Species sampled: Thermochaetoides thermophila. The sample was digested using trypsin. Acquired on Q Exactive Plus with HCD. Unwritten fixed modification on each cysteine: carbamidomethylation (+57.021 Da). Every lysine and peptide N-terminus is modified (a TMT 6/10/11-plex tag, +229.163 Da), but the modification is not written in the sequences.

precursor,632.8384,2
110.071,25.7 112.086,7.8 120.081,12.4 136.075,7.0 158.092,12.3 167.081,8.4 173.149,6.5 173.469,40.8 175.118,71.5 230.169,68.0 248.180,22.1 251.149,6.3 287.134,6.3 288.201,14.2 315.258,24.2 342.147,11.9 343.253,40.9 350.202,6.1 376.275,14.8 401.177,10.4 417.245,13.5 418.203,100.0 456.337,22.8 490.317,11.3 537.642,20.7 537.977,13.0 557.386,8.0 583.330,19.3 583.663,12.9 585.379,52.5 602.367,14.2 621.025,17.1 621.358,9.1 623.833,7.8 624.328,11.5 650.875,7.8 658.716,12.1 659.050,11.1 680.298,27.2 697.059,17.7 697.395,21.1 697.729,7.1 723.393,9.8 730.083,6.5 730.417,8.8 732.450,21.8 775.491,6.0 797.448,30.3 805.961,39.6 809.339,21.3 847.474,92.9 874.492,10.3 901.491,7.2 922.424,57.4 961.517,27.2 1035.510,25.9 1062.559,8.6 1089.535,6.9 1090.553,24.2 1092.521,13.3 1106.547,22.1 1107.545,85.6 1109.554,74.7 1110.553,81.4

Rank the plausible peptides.
1) LLEFDNER [99%]

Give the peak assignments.
112.09 [imm. R-17], 120.08 [imm. F], 158.09 [y1-17], 175.12 [y1], 230.17 [whole tag], 287.13 [y2-17], 315.26 [a1], 343.25 [b1], 401.18 [y3-17], 418.20 [y3], 456.34 [b2], 557.39 [a3], 585.38 [b3], 623.83 [prec-18^2], 624.33 [prec-17^2], 680.30 [y5], 732.45 [b4], 809.34 [y6], 847.47 [b5], 922.42 [y7], 961.52 [b6], 1062.56 [a7], 1090.55 [b7]

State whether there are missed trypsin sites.
Zero.